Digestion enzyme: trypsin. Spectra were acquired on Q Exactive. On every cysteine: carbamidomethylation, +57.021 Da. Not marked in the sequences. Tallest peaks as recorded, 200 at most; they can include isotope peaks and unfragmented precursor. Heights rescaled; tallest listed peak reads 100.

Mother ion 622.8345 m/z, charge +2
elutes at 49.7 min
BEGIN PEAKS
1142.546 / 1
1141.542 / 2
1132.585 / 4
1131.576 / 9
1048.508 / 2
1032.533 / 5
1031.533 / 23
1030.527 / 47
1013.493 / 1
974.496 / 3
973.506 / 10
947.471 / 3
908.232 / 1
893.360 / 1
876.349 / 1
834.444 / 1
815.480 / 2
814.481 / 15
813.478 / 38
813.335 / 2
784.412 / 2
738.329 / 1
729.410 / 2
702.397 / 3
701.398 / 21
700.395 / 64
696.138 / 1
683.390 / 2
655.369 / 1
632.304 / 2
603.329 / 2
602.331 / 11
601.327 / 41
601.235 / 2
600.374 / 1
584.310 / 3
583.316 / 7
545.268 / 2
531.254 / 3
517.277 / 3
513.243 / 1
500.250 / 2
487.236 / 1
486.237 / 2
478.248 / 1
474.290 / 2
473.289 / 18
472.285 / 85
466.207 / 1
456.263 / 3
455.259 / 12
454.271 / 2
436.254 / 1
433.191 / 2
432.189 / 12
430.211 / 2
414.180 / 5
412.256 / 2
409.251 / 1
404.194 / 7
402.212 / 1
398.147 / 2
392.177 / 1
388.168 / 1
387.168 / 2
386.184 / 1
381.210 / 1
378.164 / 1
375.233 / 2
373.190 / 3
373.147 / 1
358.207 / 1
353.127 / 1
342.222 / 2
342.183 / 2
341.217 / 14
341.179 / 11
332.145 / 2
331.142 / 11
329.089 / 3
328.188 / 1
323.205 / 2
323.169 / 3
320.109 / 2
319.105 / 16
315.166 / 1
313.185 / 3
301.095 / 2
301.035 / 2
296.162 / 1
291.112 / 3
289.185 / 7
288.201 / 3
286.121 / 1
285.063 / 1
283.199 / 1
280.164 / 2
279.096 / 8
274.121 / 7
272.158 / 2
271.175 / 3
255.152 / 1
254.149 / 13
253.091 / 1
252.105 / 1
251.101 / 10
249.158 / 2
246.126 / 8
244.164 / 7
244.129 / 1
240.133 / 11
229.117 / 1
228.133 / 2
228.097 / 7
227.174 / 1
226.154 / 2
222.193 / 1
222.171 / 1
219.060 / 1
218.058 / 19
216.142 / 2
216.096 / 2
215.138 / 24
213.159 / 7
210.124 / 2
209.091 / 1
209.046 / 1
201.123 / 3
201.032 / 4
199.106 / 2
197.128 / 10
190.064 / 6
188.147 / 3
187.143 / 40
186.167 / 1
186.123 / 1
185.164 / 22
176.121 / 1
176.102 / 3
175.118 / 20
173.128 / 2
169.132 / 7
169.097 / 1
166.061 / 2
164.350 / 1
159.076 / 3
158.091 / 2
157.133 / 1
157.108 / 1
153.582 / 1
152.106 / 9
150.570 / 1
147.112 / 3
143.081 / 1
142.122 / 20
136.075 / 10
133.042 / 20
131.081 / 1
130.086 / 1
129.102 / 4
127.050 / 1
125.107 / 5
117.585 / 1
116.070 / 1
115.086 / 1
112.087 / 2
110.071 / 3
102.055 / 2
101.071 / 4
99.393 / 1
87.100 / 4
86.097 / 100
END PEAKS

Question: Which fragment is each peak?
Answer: y1 +R 175.118, y2 +L 288.201, y3 +S 375.233, y4 +P 472.285, y5 +E 601.327, y6 +V 700.395, y7 +L 813.478, y8 +C 973.506, y9 +G 1030.527, y10 +T 1131.576, b2 +LT 215.138, b3 +G 272.158, b4 +C 432.189, b5 +L 545.268, y1-H2O 157.108, y1-NH3 158.091, y2-NH3 271.175, y3-NH3 358.207, y4-H2O 454.271, y4-NH3 455.259, y5-H2O 583.316, y8-H2O²⁺ 478.248, y9-NH3 1013.493, b2-H2O 197.128, b3-H2O 254.149, b4-H2O 414.180, a2 187.143, a3 244.164, a4 404.194, a5 517.277, TG-CO internal 131.081, TG internal 159.076, SL-CO internal 173.128, GC-CO internal 190.064, SL internal 201.123, GC internal 218.058, VE internal 229.117, CL-CO internal 246.126, CL internal 274.121, TGC-H2O internal 301.095, TGC internal 319.105, GCL internal 331.142, CLV internal 373.190, GCLV internal 430.211, immonium L/I 86.097, immonium E 102.055, immonium R-NH3 112.087, immonium C(cam) 133.042, immonium L/I M+1 87.100, y1 M+1 176.121, a2 M+1 188.147, b2 M+1 216.142, GC internal M+1 219.060, b3-H2O M+1 255.152, TGC internal M+1 320.109, GCL internal M+1 332.145, b4 M+1 433.191, y4-NH3 M+1 456.263, y4 M+1 473.289, y4 M+2 474.290, y5 M+1 602.331, y5 M+2 603.329, y6 M+1 701.398, y6 M+2 702.397, y7 M+1 814.481, y7 M+2 815.480, y9 M+1 1031.533, y9 M+2 1032.533, y10 M+1 1132.585

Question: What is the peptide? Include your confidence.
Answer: LTGCLVEPSLR (high, 99%)
Another precursor seems to contribute: IVDYLSQTYEGKEPPK/3 at m/z 622.99, with y1 147.112, b2 213.159, b3 328.188, y3 341.217, y6 655.369, y7 784.412